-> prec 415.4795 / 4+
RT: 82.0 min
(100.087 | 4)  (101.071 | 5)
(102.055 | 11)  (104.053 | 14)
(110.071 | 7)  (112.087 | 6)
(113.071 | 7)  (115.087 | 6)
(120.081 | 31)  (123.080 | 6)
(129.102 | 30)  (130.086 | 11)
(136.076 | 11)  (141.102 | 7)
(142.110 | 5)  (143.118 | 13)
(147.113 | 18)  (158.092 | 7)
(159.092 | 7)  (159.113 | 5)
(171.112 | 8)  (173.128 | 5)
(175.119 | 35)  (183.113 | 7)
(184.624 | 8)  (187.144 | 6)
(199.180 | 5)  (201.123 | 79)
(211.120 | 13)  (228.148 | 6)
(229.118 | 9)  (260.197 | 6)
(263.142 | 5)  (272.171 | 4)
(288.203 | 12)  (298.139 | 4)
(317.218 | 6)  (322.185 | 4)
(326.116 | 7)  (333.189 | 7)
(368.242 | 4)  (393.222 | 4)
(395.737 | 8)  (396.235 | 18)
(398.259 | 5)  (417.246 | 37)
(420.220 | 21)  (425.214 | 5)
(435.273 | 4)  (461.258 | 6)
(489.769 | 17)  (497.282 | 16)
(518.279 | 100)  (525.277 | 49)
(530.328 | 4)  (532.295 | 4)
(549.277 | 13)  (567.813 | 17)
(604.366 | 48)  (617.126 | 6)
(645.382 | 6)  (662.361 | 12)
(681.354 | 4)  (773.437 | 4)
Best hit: ARPAEVGGMQLRFAR
Conf.: 0.99
Could also be: none
Modifications: none | Formula: C71H119N25O19S | Calculated monoisotopic mass: 1657.8835 Da | Explained intensity: 45% | Protein: Deoxyuridine 5'-triphosphate nucleotidohydrolase, mitochondrial (DUT, P33316) | Taxon: Homo sapiens | Measured neutral mass: 1657.889 Da | Order not fixed by the main ion series: A1-R2, P3-A4, Q10-R12, F13-A14
What each peak is: 101.071 (immonium Q), 102.055 (immonium E), 104.053 (immonium M), 112.087 (immonium R-NH3), 120.081 (immonium F), 158.092 (y1-NH3), 175.119 (y1), 211.120 (b2-NH3), 228.148 (b2), 263.142 (b5++), 298.139 (internal PAE), 368.242 (a4), 393.222 (y3), 395.737 (y6++), 396.235 (b4), 461.258 (y7++), 489.769 (y8++), 497.282 (a5), 518.279 (y9++), 525.277 (b5), 532.295 (y4-NH3), 567.813 (y10++), 645.382 (y5-NH3), 773.437 (y6-NH3)

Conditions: Organism(s): Homo sapiens. Recorded for this sample: strain: primary erythroid progenitor (CFU-E) cells; material: whole cell lysate; clinical group: healthy donor; treatment: unstimulated, growth factor deprived; method: label-free LC-MS/MS, Q Exactive. Proteolytic enzyme: trypsin. Tandem mass spectra were obtained by HCD.